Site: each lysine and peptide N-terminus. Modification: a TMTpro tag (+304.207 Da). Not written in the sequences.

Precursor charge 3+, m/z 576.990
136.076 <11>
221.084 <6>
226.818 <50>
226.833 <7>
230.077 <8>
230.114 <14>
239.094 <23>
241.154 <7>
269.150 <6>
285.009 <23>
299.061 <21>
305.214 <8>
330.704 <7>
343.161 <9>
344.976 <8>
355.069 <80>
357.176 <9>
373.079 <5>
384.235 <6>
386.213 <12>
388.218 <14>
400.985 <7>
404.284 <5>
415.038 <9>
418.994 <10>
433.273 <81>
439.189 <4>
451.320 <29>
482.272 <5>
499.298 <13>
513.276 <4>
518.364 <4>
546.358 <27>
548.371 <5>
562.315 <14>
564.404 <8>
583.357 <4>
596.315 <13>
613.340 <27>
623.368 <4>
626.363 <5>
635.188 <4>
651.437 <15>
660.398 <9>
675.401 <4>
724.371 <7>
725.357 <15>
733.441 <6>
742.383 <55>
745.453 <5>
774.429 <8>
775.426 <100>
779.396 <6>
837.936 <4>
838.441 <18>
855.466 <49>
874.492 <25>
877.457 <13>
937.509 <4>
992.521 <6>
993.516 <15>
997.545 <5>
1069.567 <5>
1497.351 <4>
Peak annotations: 230.114: y2, 386.213: y3, 499.298: y4, 613.340: y5, 742.383: y6, 855.466: y7, 1069.567: y9, 433.273: b1, 546.358: b2, 660.398: b3, 775.426: b4, 874.492: b5, 482.272: y4-NH3, 596.315: y5-NH3, 724.371: y6-H2O, 725.357: y6-NH3, 838.441: y7-NH3, 937.509: y8-NH3, 518.364: a2, 230.077: internal-ND, 343.161: internal-IND, 357.176: internal-IEN, 384.235: internal-NIR, 513.276: internal-ENIR, 305.214: whole tag
Interpretation: QINDVIENIRPN
ID confidence: very strong, 99%
PTMs: only the fixed ones; Molecular formula: C68[13C]7H126N20[15N]2O24; Theoretical neutral mass: 1727.9491 Da; Matched intensity: 53%; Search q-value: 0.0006; Protein: Prepilin-type N-terminal cleavage/methylation domain-containing protein (Bd2725, Q6MJP5); Location: 53-64; Organism: Bdellovibrio bacteriovorus; Measured neutral mass: 1727.948 Da; Order taken from the database: P11-N12

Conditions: The enzyme used for digestion was trypsin. Acquired on Orbitrap Fusion Lumos.